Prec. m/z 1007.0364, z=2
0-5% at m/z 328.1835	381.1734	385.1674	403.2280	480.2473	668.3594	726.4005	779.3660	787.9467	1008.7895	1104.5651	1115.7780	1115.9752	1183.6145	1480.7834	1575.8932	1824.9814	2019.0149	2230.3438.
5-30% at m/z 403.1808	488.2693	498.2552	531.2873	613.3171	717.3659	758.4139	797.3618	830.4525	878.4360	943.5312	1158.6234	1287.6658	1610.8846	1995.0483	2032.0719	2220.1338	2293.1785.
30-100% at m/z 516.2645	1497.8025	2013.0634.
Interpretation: STVDLPIESQLLWQLDR - 99%
Chemical formula: C90H145N23O29
Monoisotopic mass: 2012.0579 Da
Mass error: +0.2 ppm
Matched intensity: 82%
Bond coverage: 11 of 16
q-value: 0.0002
From protein: Heat shock 70 kDa protein 4 (Hspa4, Q571M2)
Annotation: 2013.06 = p | 1497.80 = y(12) | 516.26 = b(5) | 403.18 = b(4) | 717.37 = y(5) | 531.29 = y(4) | 498.26 = b(5)-H2O | 488.27 = a(5) | 830.45 = y(6) | 1610.88 = y(13) | 943.53 = y(7) | 1287.67 = y(10) | 613.32 = b(6) | 1158.62 = y(9) | 385.17 = b(4)-H2O | 403.23 = y(3) | 1183.61 = b(11) | 726.40 = b(7) | 1480.78 = y(12)-NH3 | 1824.98 = y(15) | 328.18 = internal VDL | 668.36 = internal PIESQL

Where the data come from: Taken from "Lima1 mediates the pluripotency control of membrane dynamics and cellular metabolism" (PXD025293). Organism of origin: Mus musculus. Sample conditions: treatment: proximity-dependent biotinylation of Lima1 interactors; extract: anti-biotin antibody enrichment of biotinylated peptides. The peptides come from proteins digested with trypsin. Spectra were acquired on timsTOF Pro. Charge deconvolution was applied to those fragments whose charge was readable.